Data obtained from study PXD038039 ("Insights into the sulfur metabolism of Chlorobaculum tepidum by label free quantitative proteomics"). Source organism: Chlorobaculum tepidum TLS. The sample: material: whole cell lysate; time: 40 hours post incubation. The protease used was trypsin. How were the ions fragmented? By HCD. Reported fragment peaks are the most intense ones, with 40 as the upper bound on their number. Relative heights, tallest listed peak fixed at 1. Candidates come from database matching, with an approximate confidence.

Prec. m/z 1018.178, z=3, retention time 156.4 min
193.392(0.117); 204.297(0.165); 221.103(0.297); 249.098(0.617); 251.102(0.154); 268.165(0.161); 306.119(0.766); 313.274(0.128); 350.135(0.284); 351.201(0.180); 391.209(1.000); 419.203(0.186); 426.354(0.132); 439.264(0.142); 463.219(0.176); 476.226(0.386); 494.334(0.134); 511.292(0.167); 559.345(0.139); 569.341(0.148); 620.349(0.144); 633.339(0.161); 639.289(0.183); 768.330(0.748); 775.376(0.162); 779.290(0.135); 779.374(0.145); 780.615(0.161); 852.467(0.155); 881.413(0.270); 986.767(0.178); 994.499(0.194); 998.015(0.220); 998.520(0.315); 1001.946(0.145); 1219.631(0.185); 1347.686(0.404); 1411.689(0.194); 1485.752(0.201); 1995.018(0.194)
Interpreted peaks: y5 = 633.339 | y13 = 1411.689 | b2 +[Gln->pyro-Glu]-QH = 249.098 | b3 +G = 306.119 | b4 +I = 419.203 | b5 +G = 476.226 | b6 +Y = 639.289 | b7 +E = 768.330 | b8 +I = 881.413 | b9 +I = 994.499 | y5-64 = 569.341 | y11-64 = 1219.631 | y13-64 = 1347.686 | y20-64 = 1995.018 | a2 = 221.103 | a4 = 391.209 | internal-YS = 251.102 | internal-IPG = 268.165 | internal-GYE = 350.135 | internal-IGYE = 463.219
Peptide call: [Gln->pyro-Glu]-QHGIGYEIIPGITAAHGASAYSEIPLTM[Oxidation]R
Match confidence: 90%
Elemental formula: C136H210N36O42S
Calculated monoisotopic mass: 3051.5124 Da
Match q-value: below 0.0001
Protein: uroporphyrinogen-III C-methyltransferase (CT2238, Q8KAC5)
Location: 117-145
Measured neutral mass: 3051.512 Da